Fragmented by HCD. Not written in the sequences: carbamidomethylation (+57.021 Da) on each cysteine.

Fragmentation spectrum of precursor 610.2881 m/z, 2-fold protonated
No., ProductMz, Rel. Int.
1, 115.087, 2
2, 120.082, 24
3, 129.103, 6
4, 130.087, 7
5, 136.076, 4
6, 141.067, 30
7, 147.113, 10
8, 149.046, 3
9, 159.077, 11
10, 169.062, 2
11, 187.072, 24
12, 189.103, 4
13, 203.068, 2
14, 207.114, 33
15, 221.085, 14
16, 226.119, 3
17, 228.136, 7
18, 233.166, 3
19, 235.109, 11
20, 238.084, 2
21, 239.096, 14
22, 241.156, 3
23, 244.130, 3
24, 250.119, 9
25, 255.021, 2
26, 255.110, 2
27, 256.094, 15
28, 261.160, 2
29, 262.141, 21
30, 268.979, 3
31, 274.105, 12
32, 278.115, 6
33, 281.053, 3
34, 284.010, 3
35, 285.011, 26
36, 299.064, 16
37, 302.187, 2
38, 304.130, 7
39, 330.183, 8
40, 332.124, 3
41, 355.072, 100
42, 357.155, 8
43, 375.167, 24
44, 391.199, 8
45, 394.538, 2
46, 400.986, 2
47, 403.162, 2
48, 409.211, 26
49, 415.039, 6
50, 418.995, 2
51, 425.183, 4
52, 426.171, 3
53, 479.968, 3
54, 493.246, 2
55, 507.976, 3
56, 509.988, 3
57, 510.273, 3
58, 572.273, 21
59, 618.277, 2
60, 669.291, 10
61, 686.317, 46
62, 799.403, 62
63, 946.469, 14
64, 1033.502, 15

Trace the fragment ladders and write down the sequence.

A precursor at m/z 610.2881 with charge 2+ means a neutral mass of 1218.562 Da.

For the y series, read from the C-terminus and start from water plus a proton (19.018):
y1 147.113: +128.095 = K
y2 262.141: +115.028 = D
y3 409.211: +147.070 = F
y4 572.273: +163.062 = Y
y5 686.317: +114.044 = N
y6 799.403: +113.086 = L/I
y7 946.469: +147.066 = F
y8 1033.502: +87.033 = S
From the last y ion to the whole peptide (MH+): 186.07 = possibly W, or A + D, or E + G

Series: b; read from: N-terminus; start: a proton (1.007):
b 187.072: +186.065 = possibly W, or A + D, or E + G
b 274.105: +87.033 = S

Putting the steps together: <186.065>SFLNYFDK. This is not a full sequence. Mass does not tell L from I, so L stands for either.

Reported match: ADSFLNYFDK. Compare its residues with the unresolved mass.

The gap of 186.065 is AD, calculated 186.064.
Whole peptide: calculated 1218.556 Da, measured 1218.562.

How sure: 0.99
What each peak is: 147.113: y1, 262.141: y2, 409.211: y3, 572.273: y4, 686.317: y5, 799.403: y6, 946.469: y7, 1033.502: y8, 187.072: b2, 274.105: b3, 129.103: y1-H2O, 130.087: y1-NH3, 244.130: y2-H2O, 391.199: y3-H2O, 669.291: y5-NH3, 169.062: b2-H2O, 256.094: b3-H2O, 403.162: b4-H2O, 159.077: a2, 203.068: int. DS, 207.114: int. SF-CO, 228.136: int. LN, 233.166: int. FL-CO, 235.109: int. SF, 250.119: int. NY-CO, 261.160: int. FL, 278.115: int. NY, 425.183: int. NYF, 426.171: int. YFD, 120.082: Imm-F, 136.076: Imm-Y